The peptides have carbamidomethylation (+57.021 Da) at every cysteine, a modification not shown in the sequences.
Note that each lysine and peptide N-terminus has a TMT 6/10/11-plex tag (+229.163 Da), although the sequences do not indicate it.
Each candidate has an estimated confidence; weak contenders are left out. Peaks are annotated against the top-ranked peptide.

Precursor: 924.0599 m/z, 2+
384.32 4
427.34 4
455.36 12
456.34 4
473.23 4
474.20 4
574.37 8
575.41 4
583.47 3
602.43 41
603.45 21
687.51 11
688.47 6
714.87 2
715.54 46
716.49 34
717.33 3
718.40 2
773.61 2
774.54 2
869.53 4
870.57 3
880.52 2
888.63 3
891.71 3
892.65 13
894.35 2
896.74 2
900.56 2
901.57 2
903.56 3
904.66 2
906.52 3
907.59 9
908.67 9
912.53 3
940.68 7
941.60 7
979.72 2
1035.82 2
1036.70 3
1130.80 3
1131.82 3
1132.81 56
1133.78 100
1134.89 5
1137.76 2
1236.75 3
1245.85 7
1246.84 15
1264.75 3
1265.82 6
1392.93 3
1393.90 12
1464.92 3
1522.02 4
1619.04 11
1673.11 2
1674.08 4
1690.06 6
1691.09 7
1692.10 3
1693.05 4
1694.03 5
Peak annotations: y5 583.47, y8 +PVQ 907.59, y10 +GA 1035.82, y11 +P 1132.81, y12 +I 1245.85, y13 +F 1392.93, b2 +PG 384.32, b3 +A 455.36, b4 +F 602.43, b5 +I 715.54, b7 +PG 869.53, b8 +A 940.68, b11 +PVQ 1264.75, b15 1673.11, b11-H2O 1246.84, a3 427.34, a4 574.37, a5 687.51, b3+i 456.34, b4+i 603.45
Interpretation: PGAFIPGAPVQPVVLR [very strong]
Modified residues: only the fixed ones | Precursor error: +1.1 ppm | Matched intensity: 46% | Observed mass: 1846.105 Da | Residues whose order the peaks leave open: P1-G2, P9-Q11, P12-L15

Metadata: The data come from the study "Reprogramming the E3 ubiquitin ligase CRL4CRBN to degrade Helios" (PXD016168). In terms of species, the sample is from Homo sapiens. The sample: run type: fraction series; strain: Jurkat; material: cells; health: T-cell acute lymphoblastic leukemia cell line; time: 4 hours; tmt channels: vehicle (DMSO) x3, ALV1 1 µM, ALV2 1 µM; fraction: 16. Proteins were subjected to digestion with trypsin. Mass spectrometer Orbitrap Fusion Lumos, fragmentation CID. Fragment m/z values are accurate only to about 0.5.